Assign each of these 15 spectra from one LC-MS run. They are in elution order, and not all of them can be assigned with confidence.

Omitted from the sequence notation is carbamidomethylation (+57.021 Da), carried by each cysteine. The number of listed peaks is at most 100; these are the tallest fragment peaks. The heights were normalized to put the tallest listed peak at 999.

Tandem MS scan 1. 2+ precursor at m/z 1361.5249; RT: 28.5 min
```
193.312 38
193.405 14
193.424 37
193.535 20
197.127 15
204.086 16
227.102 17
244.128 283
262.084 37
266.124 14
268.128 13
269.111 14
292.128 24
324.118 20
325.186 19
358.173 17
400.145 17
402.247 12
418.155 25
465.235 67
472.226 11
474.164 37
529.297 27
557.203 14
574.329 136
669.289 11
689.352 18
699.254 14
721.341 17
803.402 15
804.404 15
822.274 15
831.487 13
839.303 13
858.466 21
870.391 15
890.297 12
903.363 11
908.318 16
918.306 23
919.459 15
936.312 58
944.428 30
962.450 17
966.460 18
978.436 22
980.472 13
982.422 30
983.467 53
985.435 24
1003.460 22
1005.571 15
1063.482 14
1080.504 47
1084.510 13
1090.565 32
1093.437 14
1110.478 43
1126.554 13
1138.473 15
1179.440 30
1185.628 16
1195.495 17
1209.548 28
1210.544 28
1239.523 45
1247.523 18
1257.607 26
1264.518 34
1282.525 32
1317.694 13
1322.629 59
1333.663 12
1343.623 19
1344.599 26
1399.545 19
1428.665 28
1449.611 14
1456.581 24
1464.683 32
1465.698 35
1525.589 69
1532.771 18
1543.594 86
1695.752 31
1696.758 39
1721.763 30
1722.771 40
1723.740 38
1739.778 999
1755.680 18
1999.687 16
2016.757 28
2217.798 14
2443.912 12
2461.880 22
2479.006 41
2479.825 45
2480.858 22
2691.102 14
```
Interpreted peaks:
244.128	y2+
358.173	y3+
1179.440	y10+
262.084	b2+
472.226	b4+
982.422	b8+
1110.478	b9+
1239.523	b10+
1399.545	b11+
1456.581	b12+
1543.594	b13+
2016.757	b17+
227.102	y2-NH3+
2443.912	y21-NH3+
1093.437	b9-NH3+
1525.589	b13-H2O+
2461.880	b21-NH3+
325.186	internal PLN
474.164	internal PCTD
721.341	internal PLNMQH
Possible sequences:
* TCPLNMQHQECGSPCTDTCSNPQ | 0.99
Formula: C104H164N34O42S5
Bonds covered: 11 of 22
Specificity: one end was not made by the enzyme

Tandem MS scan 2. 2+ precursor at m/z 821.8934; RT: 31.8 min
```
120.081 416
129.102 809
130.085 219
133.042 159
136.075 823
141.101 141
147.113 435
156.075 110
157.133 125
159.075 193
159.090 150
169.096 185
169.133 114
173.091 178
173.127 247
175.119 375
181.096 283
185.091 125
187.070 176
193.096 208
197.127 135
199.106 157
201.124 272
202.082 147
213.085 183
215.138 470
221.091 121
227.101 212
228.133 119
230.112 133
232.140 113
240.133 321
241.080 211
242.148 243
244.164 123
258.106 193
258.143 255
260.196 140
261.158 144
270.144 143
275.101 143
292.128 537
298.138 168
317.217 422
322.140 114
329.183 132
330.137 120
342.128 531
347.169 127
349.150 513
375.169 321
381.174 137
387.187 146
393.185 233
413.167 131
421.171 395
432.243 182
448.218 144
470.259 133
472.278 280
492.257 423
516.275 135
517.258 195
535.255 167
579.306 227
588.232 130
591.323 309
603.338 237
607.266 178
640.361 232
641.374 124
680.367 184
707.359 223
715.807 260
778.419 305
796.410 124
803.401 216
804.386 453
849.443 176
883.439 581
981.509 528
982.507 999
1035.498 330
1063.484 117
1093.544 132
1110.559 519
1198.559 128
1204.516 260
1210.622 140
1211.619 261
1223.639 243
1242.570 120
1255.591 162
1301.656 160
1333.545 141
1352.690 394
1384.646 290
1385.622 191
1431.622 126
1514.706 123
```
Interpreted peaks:
147.113	y1+
260.196	y2+
317.217	y3+
432.243	y4+
579.306	y5+
707.359	y6+
778.419	y7+
849.443	y8+
1035.498	y10+
1198.559	y11+
1255.591	y12+
1384.646	y13+
258.143	b2+
387.187	b3+
607.266	b5+
1063.484	b10+
129.102	y1-H2O+
130.085	y1-NH3+
240.133	b2-H2O+
258.106	internal GEA
347.169	internal AQF
421.171	internal YGEA
120.081	imm(F)
136.075	imm(Y)
Possible sequences:
* KEEGYGEAAQFDGLK at M+1 | 0.99
Formula: C72H108N18O26
Bonds covered: 12 of 14

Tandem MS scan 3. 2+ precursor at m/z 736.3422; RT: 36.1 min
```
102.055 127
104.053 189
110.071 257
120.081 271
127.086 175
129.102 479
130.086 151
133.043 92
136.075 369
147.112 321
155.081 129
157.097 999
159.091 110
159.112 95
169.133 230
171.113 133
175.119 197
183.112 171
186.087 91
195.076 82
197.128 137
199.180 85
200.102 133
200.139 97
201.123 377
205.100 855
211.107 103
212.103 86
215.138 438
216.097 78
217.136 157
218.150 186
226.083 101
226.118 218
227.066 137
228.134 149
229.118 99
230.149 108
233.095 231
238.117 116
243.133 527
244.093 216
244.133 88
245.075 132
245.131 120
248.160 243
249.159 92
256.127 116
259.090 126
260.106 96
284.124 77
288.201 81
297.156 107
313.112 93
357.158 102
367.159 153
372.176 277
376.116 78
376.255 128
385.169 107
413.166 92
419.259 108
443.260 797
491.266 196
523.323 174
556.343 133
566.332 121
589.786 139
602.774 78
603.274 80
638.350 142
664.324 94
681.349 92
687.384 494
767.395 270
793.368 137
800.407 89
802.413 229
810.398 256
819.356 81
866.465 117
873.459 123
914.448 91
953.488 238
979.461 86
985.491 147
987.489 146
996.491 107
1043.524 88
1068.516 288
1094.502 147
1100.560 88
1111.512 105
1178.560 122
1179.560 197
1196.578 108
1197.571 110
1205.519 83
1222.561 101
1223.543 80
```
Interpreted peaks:
147.112	y1+
248.160	y2+
376.255	y3+
523.323	y4+
638.350	y5+
767.395	y6+
866.465	y7+
953.488	y8+
1068.516	y9+
1196.578	y10+
129.102	y1-H2O+
130.086	y1-NH3+
230.149	y2-H2O+
1178.560	y10-H2O+
1179.560	y10-NH3+
589.786	y10-H2O++
102.055	imm(E)
104.053	imm(M)
120.081	imm(F)
Possible sequences:
* [+43.0058]-TMQDSVEDFKTK | 0.80
* another sequence or form | 0.20

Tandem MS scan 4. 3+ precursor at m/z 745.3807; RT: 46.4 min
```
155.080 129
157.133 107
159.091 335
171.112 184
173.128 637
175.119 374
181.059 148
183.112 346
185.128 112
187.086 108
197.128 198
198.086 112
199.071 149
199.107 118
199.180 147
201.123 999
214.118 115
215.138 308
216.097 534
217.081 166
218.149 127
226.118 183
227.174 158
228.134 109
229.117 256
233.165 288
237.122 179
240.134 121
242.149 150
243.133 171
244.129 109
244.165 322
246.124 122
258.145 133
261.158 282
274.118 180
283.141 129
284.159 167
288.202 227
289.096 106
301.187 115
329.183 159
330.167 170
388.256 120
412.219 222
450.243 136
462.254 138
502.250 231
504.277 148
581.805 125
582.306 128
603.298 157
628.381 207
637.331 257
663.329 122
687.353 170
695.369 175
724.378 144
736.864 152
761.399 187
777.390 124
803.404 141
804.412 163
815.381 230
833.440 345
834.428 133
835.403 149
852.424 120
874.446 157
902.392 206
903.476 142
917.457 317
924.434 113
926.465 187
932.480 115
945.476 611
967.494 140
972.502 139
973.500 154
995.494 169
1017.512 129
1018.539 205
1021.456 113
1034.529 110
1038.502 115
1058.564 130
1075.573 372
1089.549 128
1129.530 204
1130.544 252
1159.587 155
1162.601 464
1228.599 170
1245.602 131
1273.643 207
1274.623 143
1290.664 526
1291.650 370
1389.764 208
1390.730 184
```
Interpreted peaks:
175.119	y1+
288.202	y2+
833.440	y7+
582.306	y10++
1291.650	y11+
1390.730	y12+
917.457	y16++
243.133	b2+
1245.602	b12+
972.502	y8-NH3+
1058.564	y9-H2O+
1273.643	y11-H2O+
1274.623	y11-NH3+
637.331	y11-H2O++
687.353	y12-NH3++
926.465	b9-NH3+
215.138	a2+
973.500	y8-NH3+ isotope
Possible sequences:
* E[+14.0157]VASNSELVQSSRSEVTELR | 0.35
* another sequence or form | 0.65

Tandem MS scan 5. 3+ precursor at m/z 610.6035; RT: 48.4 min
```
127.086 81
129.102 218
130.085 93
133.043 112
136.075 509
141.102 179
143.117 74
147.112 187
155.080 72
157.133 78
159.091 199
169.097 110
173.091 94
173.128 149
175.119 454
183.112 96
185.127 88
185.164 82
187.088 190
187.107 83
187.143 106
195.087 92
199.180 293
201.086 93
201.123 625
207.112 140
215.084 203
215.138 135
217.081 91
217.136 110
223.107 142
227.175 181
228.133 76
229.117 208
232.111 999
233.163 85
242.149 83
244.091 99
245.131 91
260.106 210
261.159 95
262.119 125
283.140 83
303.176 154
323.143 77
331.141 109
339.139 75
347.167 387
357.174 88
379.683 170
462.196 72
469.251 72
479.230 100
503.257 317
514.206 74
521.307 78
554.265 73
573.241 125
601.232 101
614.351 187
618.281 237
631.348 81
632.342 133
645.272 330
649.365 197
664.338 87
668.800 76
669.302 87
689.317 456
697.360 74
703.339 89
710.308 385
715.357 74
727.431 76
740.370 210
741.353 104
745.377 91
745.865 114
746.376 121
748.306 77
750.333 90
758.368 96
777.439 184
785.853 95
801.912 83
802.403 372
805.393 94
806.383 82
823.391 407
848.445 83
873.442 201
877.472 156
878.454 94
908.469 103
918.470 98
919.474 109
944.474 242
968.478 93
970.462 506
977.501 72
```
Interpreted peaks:
175.119	y1+
347.167	y3+
462.196	y4+
710.308	y6+
823.391	y7+
970.462	y8+
554.265	y9++
668.800	y12++
750.333	y13++
785.853	y14++
260.106	b2+
331.141	b3+
805.393	y7-H2O+
133.043	a1+
232.111	a2+
136.075	imm(Y)
669.302	y12++ isotope
Possible sequences:
* CVAYGDGHFITFDGDR | 0.99
Formula: C80H112N22O26S
Bonds covered: 10 of 15
Specificity: one end was not made by the enzyme

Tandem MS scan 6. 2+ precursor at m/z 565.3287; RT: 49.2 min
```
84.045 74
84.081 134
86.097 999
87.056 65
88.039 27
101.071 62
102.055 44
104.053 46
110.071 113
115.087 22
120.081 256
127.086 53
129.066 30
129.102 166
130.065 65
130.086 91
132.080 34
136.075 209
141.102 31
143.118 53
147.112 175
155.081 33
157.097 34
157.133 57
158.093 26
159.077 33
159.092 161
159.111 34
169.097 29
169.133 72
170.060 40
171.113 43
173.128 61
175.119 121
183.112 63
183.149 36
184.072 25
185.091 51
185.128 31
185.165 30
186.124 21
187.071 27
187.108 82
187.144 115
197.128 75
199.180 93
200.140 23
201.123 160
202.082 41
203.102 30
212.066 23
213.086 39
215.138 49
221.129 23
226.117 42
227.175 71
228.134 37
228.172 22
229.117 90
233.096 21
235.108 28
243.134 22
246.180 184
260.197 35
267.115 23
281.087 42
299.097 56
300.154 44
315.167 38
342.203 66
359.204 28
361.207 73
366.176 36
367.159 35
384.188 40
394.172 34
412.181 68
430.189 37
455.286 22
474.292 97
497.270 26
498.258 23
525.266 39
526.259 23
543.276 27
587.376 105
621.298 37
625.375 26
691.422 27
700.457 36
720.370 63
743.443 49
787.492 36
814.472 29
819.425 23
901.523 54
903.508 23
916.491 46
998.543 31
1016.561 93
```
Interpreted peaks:
147.112	y1+
246.180	y2+
361.207	y3+
474.292	y4+
587.376	y5+
700.457	y6+
787.492	y7+
901.523	y8+
1016.561	y9+
229.117	b2+
430.189	b4+
543.276	b5+
129.102	y1-H2O+
130.086	y1-NH3+
228.172	y2-H2O+
998.543	y9-H2O+
412.181	b4-H2O+
525.266	b5-H2O+
201.123	a2+
315.167	a3+
342.203	internal ILD
455.286	internal LILD
84.081	imm(K-NH3)
86.097	imm(L/I)
87.056	imm(N)
88.039	imm(D)
Possible sequences:
* IS[+27.9949]NSLILDVK | 0.55
* ISNS[+27.9949]LILDVK | 0.30
* another sequence or form | 0.15

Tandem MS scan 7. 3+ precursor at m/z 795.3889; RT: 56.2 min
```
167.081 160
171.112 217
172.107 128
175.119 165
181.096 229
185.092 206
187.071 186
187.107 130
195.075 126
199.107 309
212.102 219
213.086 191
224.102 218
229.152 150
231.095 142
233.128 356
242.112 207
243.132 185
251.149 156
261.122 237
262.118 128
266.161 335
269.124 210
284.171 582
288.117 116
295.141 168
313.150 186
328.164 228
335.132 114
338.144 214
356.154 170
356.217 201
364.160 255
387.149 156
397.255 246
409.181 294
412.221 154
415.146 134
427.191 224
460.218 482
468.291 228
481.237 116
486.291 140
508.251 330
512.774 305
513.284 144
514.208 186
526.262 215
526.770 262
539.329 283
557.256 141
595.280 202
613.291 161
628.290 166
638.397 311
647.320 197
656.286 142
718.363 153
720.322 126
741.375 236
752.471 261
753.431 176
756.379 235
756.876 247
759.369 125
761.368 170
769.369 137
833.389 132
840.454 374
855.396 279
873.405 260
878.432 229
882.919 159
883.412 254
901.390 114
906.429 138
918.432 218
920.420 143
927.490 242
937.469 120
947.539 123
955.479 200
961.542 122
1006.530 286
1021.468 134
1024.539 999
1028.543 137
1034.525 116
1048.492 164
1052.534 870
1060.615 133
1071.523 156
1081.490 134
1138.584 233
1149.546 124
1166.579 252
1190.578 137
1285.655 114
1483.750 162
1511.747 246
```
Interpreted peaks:
284.171	y2+
397.255	y3+
468.291	y4+
539.329	y5+
638.397	y6+
753.431	y7+
840.454	y8+
955.479	y9+
1052.534	y10+
526.770	y10++
1166.579	y11+
1511.747	y14+
756.379	y14++
212.102	b3+
269.124	b4+
356.154	b5+
427.191	b6+
526.262	b7+
613.291	b8+
873.405	b10+
266.161	y2-H2O+
412.221	y8-NH3++
937.469	y9-H2O+
1034.525	y10-H2O+
1149.546	y11-NH3+
338.144	b5-H2O+
409.181	b6-H2O+
508.251	b7-H2O+
595.280	b8-H2O+
855.396	b10-H2O+
224.102	internal PGS-H2O
242.112	internal PGS
313.150	internal PGSA
415.146	internal PS[+27.9949]SD
460.218	internal PTFN
756.876	y14++ isotope
Possible sequences:
* GGPGSAVSPYPTFNPS[+27.9949]SDVAALHK | 0.60
* GGPGSAVSPYPT[+27.9949]FNPSSDVAALHK | 0.20
* GGPGSAVSPYPTFNPSS[+27.9949]DVAALHK | 0.10

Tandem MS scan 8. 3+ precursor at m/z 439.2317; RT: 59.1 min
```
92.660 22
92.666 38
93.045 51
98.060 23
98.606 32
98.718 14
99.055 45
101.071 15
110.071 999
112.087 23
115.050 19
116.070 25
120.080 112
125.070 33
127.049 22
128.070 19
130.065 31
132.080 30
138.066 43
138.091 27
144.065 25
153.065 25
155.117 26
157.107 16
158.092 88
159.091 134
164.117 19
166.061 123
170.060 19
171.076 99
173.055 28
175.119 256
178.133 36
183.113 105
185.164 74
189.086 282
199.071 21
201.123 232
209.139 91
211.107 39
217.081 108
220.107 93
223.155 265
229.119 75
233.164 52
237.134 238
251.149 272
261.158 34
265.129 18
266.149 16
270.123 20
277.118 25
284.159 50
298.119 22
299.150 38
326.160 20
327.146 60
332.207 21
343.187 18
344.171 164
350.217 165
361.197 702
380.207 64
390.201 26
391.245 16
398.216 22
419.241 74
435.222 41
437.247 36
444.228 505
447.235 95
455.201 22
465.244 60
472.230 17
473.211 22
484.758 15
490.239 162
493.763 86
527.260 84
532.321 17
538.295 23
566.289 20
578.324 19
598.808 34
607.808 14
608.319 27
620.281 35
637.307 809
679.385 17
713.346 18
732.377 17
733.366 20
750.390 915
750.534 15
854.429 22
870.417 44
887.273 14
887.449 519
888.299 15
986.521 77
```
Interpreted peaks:
175.119	y1+
361.197	y2+
490.239	y3+
637.307	y4+
750.390	y5+
887.449	y6+
444.228	y6++
986.521	y7+
493.763	y7++
217.081	b2+
566.289	b5+
157.107	y1-H2O+
158.092	y1-NH3+
343.187	y2-H2O+
344.171	y2-NH3+
472.230	y3-H2O+
473.211	y3-NH3+
620.281	y4-NH3+
732.377	y5-H2O+
733.366	y5-NH3+
870.417	y6-NH3+
435.222	y6-H2O++
484.758	y7-H2O++
598.808	y9-H2O++
199.071	b2-H2O+
189.086	a2+
538.295	a5+
201.123	internal S[+27.9949]I-CO
209.139	internal VH-CO
211.107	internal S[+27.9949]I-H2O
223.155	internal HL-CO
229.119	internal S[+27.9949]I
233.164	internal LF-CO
237.134	internal VH
251.149	internal HL
261.158	internal LF
277.118	internal FE
350.217	internal IVH
390.201	internal LFE
398.216	internal HLF
465.244	internal S[+27.9949]IVH
527.260	internal HLFE
110.071	imm(H)
112.087	imm(R-NH3)
120.080	imm(F)
159.091	imm(W)
Possible sequences:
* TS[+27.9949]IVHLFEWR | 0.50
* [+27.9949]-TSIVHLFEWR | 0.20
* T[+27.9949]SIVHLFEWR | 0.15
* another sequence or form | 0.15

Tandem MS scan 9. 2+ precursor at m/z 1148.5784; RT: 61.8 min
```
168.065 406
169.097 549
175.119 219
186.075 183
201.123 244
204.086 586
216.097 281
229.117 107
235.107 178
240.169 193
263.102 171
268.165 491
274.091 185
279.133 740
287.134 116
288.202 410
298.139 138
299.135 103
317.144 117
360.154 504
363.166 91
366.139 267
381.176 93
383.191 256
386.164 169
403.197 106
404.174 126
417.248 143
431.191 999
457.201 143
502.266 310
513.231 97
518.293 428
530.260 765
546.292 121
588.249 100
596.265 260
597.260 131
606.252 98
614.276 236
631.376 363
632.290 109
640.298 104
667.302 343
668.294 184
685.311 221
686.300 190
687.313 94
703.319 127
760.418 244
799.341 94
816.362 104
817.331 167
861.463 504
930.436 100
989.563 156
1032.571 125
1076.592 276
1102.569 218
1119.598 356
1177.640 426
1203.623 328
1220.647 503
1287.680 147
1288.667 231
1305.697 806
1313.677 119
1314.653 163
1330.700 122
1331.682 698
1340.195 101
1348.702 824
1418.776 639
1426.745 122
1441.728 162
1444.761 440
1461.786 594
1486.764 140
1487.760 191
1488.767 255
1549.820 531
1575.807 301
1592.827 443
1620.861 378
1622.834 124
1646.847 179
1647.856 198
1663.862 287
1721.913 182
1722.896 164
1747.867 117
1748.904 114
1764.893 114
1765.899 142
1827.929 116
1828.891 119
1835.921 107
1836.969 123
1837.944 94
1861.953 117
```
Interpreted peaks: -
Possible sequences: none found

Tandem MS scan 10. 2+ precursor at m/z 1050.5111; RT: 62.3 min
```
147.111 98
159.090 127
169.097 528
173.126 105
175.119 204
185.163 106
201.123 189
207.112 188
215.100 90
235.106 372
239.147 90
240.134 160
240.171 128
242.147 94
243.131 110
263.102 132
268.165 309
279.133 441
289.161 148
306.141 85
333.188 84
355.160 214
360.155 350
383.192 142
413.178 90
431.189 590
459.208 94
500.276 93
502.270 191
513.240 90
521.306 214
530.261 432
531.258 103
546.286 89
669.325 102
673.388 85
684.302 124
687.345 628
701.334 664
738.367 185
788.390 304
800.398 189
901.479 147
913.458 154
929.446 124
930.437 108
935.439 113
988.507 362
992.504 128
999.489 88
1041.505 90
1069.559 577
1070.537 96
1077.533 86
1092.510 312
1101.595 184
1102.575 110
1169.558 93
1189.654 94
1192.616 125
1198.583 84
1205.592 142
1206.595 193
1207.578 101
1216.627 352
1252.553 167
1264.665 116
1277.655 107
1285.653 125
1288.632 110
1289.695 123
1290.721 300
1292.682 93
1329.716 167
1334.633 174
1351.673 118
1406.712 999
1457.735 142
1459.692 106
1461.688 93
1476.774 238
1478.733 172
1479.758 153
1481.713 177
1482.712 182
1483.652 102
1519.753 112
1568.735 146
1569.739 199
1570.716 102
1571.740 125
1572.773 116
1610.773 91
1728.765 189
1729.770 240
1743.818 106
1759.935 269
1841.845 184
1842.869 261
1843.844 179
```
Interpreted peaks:
175.119	y1+
289.161	y2+
701.334	y5+
800.398	y6+
929.446	y7+
1092.510	y8+
1205.592	y9+
1334.633	y10+
1481.713	y11+
1568.735	y12+
1728.765	y13+
1841.845	y14+
1169.558	b9+
684.302	y5-NH3+
239.147	b2-H2O+
240.134	b2-NH3+
159.090	imm(W)
1206.595	y9+ isotope
1482.712	y11+ isotope
1569.739	y12+ isotope
1729.770	y13+ isotope
Possible sequences:
* KQLCSFEIYEVPWENR at M+2 | 0.99
Formula: C95H140N24O28S
Bonds covered: 12 of 15

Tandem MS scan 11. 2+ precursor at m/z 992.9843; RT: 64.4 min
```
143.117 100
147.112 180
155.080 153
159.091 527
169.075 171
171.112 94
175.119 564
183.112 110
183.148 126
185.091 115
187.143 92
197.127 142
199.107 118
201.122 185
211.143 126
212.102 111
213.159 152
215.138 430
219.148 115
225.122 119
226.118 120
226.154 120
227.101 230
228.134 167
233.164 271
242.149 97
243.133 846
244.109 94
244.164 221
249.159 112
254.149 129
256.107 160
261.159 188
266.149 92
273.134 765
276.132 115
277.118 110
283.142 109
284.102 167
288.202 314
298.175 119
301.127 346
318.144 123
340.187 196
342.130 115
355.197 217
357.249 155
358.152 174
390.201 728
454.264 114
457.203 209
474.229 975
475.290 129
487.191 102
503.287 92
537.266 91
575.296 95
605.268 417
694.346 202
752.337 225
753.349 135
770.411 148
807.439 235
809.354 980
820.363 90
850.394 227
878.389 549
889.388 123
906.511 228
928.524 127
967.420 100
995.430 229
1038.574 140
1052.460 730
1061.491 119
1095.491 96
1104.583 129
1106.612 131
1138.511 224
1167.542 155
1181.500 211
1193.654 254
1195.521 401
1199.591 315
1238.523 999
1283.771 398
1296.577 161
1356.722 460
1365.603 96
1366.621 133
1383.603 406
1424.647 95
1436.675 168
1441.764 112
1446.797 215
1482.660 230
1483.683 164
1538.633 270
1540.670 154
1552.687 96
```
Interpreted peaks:
147.112	y1+
537.266	y5+
878.389	y8+
1138.511	y10+
1195.521	y11+
1296.577	y12+
1383.603	y13+
1482.660	y14+
243.133	b2+
390.201	b3+
503.287	b4+
1365.603	y13-H2O+
225.122	b2-H2O+
215.138	a2+
475.290	a4+
Possible sequences:
* LEFIVSTGPYPS[+27.9949]ESAMTK | 0.75
* another sequence or form | 0.25

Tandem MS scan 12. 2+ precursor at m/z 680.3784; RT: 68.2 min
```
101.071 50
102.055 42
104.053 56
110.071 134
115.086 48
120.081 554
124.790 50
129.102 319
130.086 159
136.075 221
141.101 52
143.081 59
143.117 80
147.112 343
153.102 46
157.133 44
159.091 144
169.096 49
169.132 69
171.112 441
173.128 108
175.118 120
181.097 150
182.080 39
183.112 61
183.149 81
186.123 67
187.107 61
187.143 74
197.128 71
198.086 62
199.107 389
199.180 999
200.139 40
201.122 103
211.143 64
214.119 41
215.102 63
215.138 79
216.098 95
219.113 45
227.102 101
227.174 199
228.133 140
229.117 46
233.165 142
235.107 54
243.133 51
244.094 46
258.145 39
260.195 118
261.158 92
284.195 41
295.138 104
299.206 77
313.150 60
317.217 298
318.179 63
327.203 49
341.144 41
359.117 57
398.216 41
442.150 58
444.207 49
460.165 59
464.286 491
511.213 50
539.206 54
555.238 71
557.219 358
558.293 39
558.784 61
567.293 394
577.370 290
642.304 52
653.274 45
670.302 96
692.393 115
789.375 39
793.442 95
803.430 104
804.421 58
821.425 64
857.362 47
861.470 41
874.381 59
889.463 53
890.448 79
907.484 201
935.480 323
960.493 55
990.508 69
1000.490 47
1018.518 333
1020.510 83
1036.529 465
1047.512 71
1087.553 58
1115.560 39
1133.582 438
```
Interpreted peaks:
147.112	y1+
260.195	y2+
317.217	y3+
464.286	y4+
577.370	y5+
692.393	y6+
793.442	y7+
907.484	y8+
1036.529	y9+
1133.582	y10+
567.293	y10++
227.174	b2+
129.102	y1-H2O+
130.086	y1-NH3+
299.206	y3-H2O+
890.448	y8-NH3+
1018.518	y9-H2O+
1115.560	y10-H2O+
558.293	y10-H2O++
558.784	y10-NH3++
199.180	a2+
143.117	internal GL-CO
171.112	internal GL
183.149	internal LP-CO
198.086	internal NT-H2O
199.107	internal PT[+27.9949]-CO
201.122	internal DI-CO
211.143	internal LP
216.098	internal NT
227.102	internal PT[+27.9949]
229.117	internal DI
233.165	internal IF-CO
244.094	internal T[+27.9949]N
261.158	internal IF
318.179	internal IFG
341.144	internal PT[+27.9949]N
444.207	internal NTDI
460.165	internal T[+27.9949]NTD
557.219	internal PT[+27.9949]NTD
670.302	internal PT[+27.9949]NTDI
120.081	imm(F)
Possible sequences:
* LLPT[+27.9949]NTDIFGLK | 0.75
* LLPTNT[+27.9949]DIFGLK | 0.15

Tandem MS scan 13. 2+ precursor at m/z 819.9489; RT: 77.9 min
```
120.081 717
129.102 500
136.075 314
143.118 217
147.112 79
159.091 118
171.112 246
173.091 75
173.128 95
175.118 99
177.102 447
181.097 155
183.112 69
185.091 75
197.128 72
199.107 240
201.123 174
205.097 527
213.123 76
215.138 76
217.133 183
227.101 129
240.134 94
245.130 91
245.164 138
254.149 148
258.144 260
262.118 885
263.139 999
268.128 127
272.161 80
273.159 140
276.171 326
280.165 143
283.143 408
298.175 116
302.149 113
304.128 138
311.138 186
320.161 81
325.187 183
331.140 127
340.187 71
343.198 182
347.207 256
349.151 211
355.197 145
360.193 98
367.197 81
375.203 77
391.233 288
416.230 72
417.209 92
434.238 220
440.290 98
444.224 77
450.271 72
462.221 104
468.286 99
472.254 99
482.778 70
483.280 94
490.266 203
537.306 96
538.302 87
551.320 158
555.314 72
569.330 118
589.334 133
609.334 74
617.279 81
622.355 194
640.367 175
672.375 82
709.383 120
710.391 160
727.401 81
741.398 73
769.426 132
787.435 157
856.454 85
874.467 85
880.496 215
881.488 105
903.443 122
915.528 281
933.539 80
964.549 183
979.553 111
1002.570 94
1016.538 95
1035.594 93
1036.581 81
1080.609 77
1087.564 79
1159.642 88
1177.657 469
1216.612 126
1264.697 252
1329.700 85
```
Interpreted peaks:
263.139	y2+
391.233	y3+
538.302	y4+
609.334	y5+
710.391	y6+
880.496	y8+
979.553	y9+
1080.609	y10+
1177.657	y11+
589.334	y11++
1264.697	y12+
205.097	b2+
262.118	b3+
375.203	b4+
245.130	y2-H2O+
1159.642	y11-H2O+
709.383	y14-NH3++
444.224	b5-H2O+
741.398	b8-H2O+
177.102	a2+
347.207	a4+
240.134	internal GLS-H2O
254.149	internal GLT-H2O
258.144	internal GLS
272.161	internal GLT
280.165	internal LSP-H2O
298.175	internal LSP
302.149	internal TAF-H2O
320.161	internal TAF
343.198	internal GLTA
355.197	internal GLSP
569.330	internal PTVGLT
120.081	imm(F)
Possible sequences:
* GFGLSPTVGLTAFKPF | 0.99
Formula: C80H119N17O20
Bonds covered: 12 of 15
Specificity: one end was not made by the enzyme

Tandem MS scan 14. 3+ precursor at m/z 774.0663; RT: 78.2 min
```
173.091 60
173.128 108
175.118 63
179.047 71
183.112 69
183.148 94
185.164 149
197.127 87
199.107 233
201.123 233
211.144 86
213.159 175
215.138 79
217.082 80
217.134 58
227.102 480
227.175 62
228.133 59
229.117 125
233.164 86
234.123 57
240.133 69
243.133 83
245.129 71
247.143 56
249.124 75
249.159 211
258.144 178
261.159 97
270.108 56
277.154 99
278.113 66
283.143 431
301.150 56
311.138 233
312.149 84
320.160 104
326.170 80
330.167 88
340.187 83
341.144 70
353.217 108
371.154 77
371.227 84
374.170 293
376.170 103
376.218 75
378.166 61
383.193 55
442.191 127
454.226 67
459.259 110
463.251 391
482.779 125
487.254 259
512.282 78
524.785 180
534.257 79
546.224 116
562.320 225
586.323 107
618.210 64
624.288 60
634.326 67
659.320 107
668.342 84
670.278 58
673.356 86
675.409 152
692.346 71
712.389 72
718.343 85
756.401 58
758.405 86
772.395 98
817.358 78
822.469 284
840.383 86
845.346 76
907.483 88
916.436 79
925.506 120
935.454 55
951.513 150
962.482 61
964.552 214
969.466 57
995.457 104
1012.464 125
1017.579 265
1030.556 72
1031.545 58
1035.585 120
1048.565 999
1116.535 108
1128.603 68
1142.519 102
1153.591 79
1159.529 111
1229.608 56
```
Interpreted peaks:
376.218	y3+
463.251	y4+
562.320	y5+
675.409	y6+
822.469	y7+
951.513	y8+
1048.565	y9+
524.785	y9++
277.154	b2+
634.326	b5+
1012.464	b8+
1159.529	b9+
258.144	y2-NH3+
1030.556	y9-H2O+
1031.545	y9-NH3+
718.343	b6-NH3+
995.457	b8-NH3+
1142.519	b9-NH3+
249.159	a2+
340.187	internal LPE
374.170	internal PEF
487.254	internal FLPE
586.323	internal PEFLV
673.356	internal PEFLVS
Possible sequences:
* LYGEK[+43.0058]TYNFLPEFLVSTQK | 0.80
* [+43.0058]-LYGEKTYNFLPEFLVSTQK | 0.10

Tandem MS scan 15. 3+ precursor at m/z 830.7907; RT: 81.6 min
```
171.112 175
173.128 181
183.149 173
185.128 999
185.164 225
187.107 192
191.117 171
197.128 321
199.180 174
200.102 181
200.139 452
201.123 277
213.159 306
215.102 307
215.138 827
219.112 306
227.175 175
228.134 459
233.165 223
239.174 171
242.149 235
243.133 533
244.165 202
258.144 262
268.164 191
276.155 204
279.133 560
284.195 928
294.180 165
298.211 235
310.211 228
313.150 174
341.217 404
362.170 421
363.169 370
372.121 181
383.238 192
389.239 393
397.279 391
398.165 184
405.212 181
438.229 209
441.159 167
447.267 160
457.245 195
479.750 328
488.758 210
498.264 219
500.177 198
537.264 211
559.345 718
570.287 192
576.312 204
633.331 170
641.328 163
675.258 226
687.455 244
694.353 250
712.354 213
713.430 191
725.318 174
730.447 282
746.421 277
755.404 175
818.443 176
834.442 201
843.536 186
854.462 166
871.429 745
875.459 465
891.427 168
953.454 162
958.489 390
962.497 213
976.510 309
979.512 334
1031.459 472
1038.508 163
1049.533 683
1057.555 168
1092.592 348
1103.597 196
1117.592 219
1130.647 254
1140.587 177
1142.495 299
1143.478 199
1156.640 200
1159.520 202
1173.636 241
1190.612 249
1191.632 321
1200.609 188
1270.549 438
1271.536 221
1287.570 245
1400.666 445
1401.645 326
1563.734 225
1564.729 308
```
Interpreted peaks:
276.155	y2+
389.239	y3+
559.345	y5+
730.447	y6+
843.536	y7+
1173.636	y10+
243.133	b2+
818.443	b7+
875.459	b8+
438.229	b8++
1117.592	b10+
258.144	y2-H2O+
713.430	y6-NH3+
1156.640	y10-NH3+
1200.609	b11-H2O+
215.138	a2+
Possible sequences:
* LEPVLHEGLETVDNTLK[+43.0058]GILEK | 0.40
* another sequence or form | 0.60

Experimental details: Origin (species): Homo sapiens. Digestion was done with trypsin. Acquisition details: instrument Q Exactive, fragmentation HCD.